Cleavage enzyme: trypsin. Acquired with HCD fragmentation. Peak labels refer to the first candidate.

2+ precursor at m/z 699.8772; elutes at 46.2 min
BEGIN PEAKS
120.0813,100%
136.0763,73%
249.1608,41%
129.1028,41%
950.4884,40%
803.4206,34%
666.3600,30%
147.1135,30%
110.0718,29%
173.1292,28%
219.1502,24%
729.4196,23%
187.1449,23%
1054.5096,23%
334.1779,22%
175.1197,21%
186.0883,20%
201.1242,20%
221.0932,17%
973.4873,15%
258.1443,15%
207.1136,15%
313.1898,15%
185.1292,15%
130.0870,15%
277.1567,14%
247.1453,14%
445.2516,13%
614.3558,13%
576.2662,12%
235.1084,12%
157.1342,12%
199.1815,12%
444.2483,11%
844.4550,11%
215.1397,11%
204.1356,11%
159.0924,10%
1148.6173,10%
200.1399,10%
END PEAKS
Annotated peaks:
147.1135,y(1)
729.4196,y(7)
844.4550,y(8)
973.4873,y(9)
185.1292,b(2)
313.1898,b(3)
129.1028,y(1)-H2O
130.0870,y(1)-NH3
614.3558,y(6)-H2O
157.1342,a(2)
Possible identities:
1. LAQIEDPLAEATK 99%
Intensity explained: 21% | Bond coverage: 6 of 12 | Stretches of unproven order: L1-A2, P7-T12